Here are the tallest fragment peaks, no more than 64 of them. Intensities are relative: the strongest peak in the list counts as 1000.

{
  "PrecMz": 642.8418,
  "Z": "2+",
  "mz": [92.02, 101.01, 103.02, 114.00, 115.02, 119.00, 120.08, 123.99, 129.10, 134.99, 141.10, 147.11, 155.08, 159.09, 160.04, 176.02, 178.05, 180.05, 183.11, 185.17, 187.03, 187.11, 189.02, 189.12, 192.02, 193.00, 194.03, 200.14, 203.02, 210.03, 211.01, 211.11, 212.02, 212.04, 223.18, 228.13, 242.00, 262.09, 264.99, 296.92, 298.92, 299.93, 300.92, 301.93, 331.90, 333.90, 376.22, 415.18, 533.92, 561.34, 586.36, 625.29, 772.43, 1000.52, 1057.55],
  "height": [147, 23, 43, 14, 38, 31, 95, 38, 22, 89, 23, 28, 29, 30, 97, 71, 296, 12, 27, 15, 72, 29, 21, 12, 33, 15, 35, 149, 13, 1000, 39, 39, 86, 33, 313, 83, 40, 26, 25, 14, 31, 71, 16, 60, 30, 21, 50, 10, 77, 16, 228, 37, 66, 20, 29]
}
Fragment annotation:
mz,ion
147.11,y1
376.22,y3
586.36,y5
772.43,y6
1000.52,y8
1057.55,y9
228.13,b2
129.10,y1-H2O
211.11,b2-NH3
200.14,a2
159.09,imm. W
Proposed sequence: NLGPMWPITQK
Assignment confidence: high
Mods: none
Molecular formula: C59H93N15O15S
Error: -0.5 ppm
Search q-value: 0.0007
Order taken from the database: N1-L2, P4-M5, P7-I8, T9-Q10

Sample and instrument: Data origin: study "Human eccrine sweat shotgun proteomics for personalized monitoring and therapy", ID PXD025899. The sample was taken from Homo sapiens. Experimental condition: material: eccrine sweat; clinical group: healthy. Digestion was done with trypsin. Tandem mass spectra were obtained on Q Exactive Plus. Peaks come from MaxQuant's processed lists, in which most multiply charged fragments are given as 1+.